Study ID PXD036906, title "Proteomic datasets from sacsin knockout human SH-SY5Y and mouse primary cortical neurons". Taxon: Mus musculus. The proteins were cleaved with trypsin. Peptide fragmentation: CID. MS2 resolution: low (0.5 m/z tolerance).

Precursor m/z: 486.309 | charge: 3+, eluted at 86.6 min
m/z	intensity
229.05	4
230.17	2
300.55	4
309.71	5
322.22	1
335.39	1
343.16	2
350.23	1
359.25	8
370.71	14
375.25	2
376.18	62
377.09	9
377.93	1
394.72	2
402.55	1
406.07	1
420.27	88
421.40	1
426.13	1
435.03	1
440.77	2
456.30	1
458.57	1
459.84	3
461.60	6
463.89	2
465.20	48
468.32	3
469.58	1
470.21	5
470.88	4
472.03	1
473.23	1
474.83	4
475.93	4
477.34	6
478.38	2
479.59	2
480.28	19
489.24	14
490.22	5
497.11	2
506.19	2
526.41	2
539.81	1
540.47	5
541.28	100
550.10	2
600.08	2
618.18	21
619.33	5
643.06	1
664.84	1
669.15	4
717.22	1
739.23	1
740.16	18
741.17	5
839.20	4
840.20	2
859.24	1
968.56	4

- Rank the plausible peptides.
  (+229.16)-LTGPAAVELK(+229.16) [0.99]

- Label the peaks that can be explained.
  376.18: y1; 489.24: y2; 618.18: y3; 309.71: y3^2; 394.72: y5^2; 343.16: b1; 669.15: b5; 740.16: b6; 370.71: b6^2; 839.20: b7; 420.27: b7^2; 541.28: b9^2; 480.28: p-H2O^3; 377.09: y1 isotope; 490.22: y2 isotope; 619.33: y3 isotope; 741.17: b6 isotope; 840.20: b7 isotope

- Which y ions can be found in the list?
  y1, y2, y3 and y5.

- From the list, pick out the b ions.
  b1, b5, b6, b7 and b9.

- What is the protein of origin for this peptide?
  Apoptosis-stimulating of p53 protein 1 (Ppp1r13b, Q62415), residues 260 to 269.